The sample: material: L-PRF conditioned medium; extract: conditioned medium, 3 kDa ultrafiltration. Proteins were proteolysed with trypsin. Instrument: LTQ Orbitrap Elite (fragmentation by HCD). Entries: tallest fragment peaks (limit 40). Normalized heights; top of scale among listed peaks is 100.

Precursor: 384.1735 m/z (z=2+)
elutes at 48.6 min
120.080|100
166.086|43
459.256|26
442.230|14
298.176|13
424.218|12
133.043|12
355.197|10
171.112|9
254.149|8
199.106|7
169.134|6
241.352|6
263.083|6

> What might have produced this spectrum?
1. TPVGSC[+57.0215]F (confident)

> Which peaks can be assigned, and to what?
120.080 [imm F], 166.086 [y1], 442.230 [b5], 298.176 [b3], 424.218 [b5-H2O], 133.043 [imm C(cam)], 355.197 [b4], 171.112 [a2], 254.149 [internal PVG], 199.106 [b2]